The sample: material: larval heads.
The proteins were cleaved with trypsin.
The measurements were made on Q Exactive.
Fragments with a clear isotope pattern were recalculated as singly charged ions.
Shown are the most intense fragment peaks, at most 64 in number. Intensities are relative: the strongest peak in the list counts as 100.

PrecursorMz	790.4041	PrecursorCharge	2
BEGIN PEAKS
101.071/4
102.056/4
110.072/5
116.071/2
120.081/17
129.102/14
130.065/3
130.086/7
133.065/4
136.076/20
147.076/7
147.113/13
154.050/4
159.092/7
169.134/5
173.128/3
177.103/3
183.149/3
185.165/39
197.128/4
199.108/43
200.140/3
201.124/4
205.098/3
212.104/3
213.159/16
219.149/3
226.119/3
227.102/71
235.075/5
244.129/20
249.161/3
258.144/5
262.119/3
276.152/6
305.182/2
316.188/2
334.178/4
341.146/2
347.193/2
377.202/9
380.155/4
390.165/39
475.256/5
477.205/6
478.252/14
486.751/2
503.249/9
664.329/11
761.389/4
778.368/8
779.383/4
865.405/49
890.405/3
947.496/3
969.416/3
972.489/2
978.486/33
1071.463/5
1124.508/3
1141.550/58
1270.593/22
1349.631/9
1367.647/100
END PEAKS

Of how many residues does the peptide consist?
13 residues long.

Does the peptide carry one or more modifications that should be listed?
None to report.

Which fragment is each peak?
immonium E at 102.056; y1-H2O at 129.102; y1-NH3 at 130.086; immonium Y at 136.076; y1 at 147.113; immonium W at 159.092; int(LS-CO) at 173.128; a2 at 185.165; int(PE-CO) at 199.108; int(LS) at 201.124; b2 at 213.159; int(PE) at 227.102; y2-H2O at 258.144; y2 at 276.152; y3 at 377.202; int(PEY) at 390.165; y4 at 478.252; int(LPEY) at 503.249; y5 at 664.329; y6 at 778.368; y7 at 865.405; y8 at 978.486; y9 at 1141.550; y10 at 1270.593; y11-H2O at 1349.631; y11 at 1367.647

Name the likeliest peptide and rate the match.
VLPEYLSNWTTEK - 99%

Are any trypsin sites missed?
None were missed.

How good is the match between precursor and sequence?
m/z (calc) = 790.4038; error = +0.4 ppm.

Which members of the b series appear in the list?
b2.

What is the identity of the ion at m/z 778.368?
The peak at m/z 778.368 is the ion y6, which here means the last 6 residues (NWTTEK), charge 1+.